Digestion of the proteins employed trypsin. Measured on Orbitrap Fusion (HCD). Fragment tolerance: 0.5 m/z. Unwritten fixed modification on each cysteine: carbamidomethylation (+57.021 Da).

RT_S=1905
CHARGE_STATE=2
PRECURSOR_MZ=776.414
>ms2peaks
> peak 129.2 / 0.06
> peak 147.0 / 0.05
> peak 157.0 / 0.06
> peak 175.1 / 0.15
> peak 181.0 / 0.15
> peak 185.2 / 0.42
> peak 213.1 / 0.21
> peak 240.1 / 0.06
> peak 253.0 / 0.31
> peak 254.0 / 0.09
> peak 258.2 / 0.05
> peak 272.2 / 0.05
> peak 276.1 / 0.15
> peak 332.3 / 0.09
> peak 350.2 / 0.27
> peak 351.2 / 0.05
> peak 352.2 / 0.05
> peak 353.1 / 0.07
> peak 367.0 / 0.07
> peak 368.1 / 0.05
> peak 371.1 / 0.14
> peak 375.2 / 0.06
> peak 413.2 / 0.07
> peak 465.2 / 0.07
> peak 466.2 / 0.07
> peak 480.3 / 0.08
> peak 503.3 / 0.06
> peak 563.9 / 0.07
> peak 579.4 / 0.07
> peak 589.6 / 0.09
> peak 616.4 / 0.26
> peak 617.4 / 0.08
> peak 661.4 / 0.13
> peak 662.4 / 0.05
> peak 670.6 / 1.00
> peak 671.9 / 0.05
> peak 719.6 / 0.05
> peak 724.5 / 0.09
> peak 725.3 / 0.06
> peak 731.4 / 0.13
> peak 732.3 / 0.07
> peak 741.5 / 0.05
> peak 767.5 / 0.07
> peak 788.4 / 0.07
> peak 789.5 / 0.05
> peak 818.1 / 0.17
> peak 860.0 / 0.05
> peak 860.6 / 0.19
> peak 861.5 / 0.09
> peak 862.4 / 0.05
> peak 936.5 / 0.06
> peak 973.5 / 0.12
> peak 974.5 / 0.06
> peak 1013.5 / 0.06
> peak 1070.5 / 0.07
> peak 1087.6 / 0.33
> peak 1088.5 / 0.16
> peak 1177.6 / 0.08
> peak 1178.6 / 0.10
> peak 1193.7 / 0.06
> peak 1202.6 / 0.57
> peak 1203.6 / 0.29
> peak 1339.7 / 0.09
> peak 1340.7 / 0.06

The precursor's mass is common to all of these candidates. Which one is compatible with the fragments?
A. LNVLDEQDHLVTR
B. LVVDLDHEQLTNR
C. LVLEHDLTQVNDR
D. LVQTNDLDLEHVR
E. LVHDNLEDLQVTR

E, i.e. LVHDNLEDLQVTR. Series b and y, matched ions: 8 for A, 6 for B, 9 for C, 5 for D and 20 for E.

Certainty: 0.99
Peak identities:
- y1-H2O, 157.0
- y1, 175.1
- a2, 185.2
- b2, 213.1
- y2-H2O, 258.2
- y2, 276.1
- b3-H2O, 332.3
- b3, 350.2
- b3 M+1, 351.2
- y3, 375.2
- b4, 465.2
- y4, 503.3
- b5, 579.4
- y5, 616.4
- y5 M+1, 617.4
- y11-H2O 2+, 661.4
- y11 2+, 670.6
- y6, 731.4
- y6 M+1, 732.3
- precursor-H2O 2+, 767.5
- y7, 860.6
- y7 M+1, 861.5
- b8, 936.5
- y8, 973.5
- y8 M+1, 974.5
- y9-NH3, 1070.5
- y9, 1087.6
- y9 M+1, 1088.5
- b10, 1177.6
- y10, 1202.6
- y10 M+1, 1203.6
- y11, 1339.7
- y11 M+1, 1340.7